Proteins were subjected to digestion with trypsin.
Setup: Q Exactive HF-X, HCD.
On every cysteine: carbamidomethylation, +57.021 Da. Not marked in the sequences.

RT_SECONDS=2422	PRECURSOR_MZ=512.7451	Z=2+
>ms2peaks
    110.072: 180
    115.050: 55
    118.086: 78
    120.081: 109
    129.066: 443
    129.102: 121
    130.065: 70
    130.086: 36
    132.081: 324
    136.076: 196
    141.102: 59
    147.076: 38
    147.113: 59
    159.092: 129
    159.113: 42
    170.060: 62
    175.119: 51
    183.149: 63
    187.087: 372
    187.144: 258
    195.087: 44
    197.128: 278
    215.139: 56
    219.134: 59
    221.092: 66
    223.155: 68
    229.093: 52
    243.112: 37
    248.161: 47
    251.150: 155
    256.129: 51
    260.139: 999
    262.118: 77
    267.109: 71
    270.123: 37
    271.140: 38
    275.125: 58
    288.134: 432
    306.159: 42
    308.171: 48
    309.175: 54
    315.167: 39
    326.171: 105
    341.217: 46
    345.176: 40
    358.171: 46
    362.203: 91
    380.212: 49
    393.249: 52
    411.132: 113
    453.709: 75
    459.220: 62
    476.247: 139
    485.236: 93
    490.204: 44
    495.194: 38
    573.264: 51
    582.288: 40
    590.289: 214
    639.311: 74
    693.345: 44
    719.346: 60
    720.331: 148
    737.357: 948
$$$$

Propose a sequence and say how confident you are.
#1 TWFNNNTK | 0.99

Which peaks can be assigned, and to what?
Imm-F	120.08
y1-H2O	129.10
y1-NH3	130.09
y1	147.11
Imm-W	159.09
internal NN	229.09
y2	248.16
a2	260.14
internal FN	262.12
b2-H2O	270.12
b2	288.13
y3-NH3	345.18
y3	362.20
y7-NH3++	453.71
y4-NH3	459.22
y4	476.25
internal FNNN	490.20
y5-NH3	573.26
y5	590.29
y6-H2O	719.35
y6-NH3	720.33
y6	737.36

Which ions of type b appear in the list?
b2.

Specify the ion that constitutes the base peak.
What appears at m/z 260.139 is a2, namely the first 2 residues (TW), charge 1+, minus CO.